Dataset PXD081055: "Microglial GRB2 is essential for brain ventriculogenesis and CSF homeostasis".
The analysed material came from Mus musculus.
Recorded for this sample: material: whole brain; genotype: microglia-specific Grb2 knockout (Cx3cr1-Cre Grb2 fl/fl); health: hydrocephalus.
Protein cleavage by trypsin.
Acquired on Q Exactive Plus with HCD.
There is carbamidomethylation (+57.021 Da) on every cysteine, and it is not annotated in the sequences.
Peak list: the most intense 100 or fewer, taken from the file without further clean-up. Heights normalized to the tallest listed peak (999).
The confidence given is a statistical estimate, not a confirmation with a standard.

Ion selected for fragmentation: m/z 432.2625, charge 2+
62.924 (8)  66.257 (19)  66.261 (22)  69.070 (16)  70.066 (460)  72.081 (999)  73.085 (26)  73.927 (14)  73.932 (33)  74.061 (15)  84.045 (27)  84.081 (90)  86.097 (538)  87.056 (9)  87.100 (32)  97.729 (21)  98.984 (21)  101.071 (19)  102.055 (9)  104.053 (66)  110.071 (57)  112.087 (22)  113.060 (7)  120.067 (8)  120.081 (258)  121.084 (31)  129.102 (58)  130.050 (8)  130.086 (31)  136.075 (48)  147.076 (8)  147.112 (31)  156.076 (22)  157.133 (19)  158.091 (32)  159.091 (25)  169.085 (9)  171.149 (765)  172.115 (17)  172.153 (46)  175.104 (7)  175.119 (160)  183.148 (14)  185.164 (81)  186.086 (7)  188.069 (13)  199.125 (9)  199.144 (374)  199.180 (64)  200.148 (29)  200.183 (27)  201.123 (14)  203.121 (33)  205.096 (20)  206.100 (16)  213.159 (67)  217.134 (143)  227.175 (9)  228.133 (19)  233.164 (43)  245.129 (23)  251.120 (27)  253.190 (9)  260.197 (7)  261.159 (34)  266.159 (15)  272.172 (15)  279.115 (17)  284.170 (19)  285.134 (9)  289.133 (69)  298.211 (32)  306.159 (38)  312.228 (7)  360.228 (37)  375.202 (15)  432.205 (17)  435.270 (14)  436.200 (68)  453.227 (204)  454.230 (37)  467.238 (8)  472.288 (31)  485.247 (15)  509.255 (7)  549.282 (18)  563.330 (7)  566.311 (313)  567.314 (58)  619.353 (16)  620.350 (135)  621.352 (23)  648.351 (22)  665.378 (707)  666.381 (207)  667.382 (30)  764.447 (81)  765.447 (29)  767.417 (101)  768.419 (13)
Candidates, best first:
- VVVLFMR, confident
Precursor mass error: +0.7 ppm
Intensity explained: 73%
Bond coverage: 6 of 6
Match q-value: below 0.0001
From protein: Metabotropic glutamate receptor 3 (Grm3, Q9QYS2)
Position in protein: 271-277
Protein's organism: Mus musculus
Observed mass: 862.510 Da
Peak labels: 72.081 imm(V) | 73.085 imm(V) isotope | 86.097 imm(L/I) | 87.100 imm(L/I) isotope | 104.053 imm(M) | 112.087 imm(R-NH3) | 120.081 imm(F) | 121.084 imm(F) isotope | 158.091 y1-NH3+ | 171.149 a2+ | 172.153 a2+ isotope | 175.119 y1+ | 185.164 int VL-CO | 199.144 b2+ | 200.148 b2+ isotope | 213.159 int VL | 233.164 int LF-CO | 251.120 int FM-CO | 261.159 int LF | 279.115 int FM | 289.133 y2-NH3+ | 298.211 b3+ | 306.159 y2+ | 312.228 int VVL | 360.228 int VLF | 436.200 y3-NH3+ | 453.227 y3+ | 454.230 y3+ isotope | 549.282 y4-NH3+ | 566.311 y4+ | 567.314 y4+ isotope | 648.351 y5-NH3+ | 665.378 y5+ | 666.381 y5+ isotope | 667.382 y5+ 2nd isotope | 764.447 y6+ | 765.447 y6+ isotope